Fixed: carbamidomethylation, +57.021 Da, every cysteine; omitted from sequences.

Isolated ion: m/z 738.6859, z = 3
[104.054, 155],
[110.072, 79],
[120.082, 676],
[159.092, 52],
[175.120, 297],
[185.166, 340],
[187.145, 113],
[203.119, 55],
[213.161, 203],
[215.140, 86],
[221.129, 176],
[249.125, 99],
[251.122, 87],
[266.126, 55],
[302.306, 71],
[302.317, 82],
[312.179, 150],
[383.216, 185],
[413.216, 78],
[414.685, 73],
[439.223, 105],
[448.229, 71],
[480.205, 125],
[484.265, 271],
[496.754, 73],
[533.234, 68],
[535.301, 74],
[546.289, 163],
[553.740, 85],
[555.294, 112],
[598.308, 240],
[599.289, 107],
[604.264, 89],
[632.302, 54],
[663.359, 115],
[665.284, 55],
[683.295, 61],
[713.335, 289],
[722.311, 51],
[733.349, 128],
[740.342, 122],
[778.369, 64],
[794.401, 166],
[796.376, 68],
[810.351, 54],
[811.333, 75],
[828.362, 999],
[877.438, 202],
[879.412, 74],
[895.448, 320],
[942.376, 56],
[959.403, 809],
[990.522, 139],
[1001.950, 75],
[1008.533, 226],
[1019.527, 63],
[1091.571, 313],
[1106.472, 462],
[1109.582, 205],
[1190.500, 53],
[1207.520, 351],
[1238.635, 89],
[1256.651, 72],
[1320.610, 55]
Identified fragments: [(175.120, "y1 +R"), (312.179, "y2 +H"), (383.216, "y3 +A"), (484.265, "y4 +T"), (598.308, "y5 +N"), (713.335, "y6 +D"), (213.161, "b2 +VL"), (535.301, "b5 +GQH"), (663.359, "b6 +Q"), (794.401, "b7 +M"), (895.448, "b8 +T"), (448.229, "b8(2+)"), (1008.533, "b9 +I"), (1109.582, "b10 +T"), (555.294, "b10(2+)"), (1256.651, "b11 +F"), (810.351, "y7-NH3"), (877.438, "b8-H2O"), (439.223, "b8-H2O(2+)"), (990.522, "b9-H2O"), (1091.571, "b10-H2O"), (546.289, "b10-H2O(2+)"), (1238.635, "b11-H2O"), (185.166, "a2"), (187.145, "internal TI-CO"), (215.140, "internal TI"), (221.129, "internal TF-CO"), (249.125, "internal TF"), (266.126, "internal QH"), (104.054, "M immonium"), (110.072, "H immonium"), (120.082, "F immonium")]
Best match: VLGQHQMTITFMNDNTAHR, fairly confident
PTMs: none
Calculated monoisotopic mass: 2213.0470 Da
Bond coverage: 14 of 18

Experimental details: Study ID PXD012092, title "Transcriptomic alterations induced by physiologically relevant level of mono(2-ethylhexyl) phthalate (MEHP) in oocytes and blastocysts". The sample is from Bos taurus. The study tests whether a physiologically relevant residual level of MEHP (20 nM) during in vitro maturation of bovine oocytes alters the oocytes and the blastocysts derived from them. The oocytes were matured with or without MEHP for 22 h, and a feasibility proteomic comparison was made on pools of 200 mature oocytes per group (control and MEHP). Sample conditions: material: in vitro matured oocytes (pool of 200). Proteins were subjected to digestion with trypsin. The data come from Q Exactive.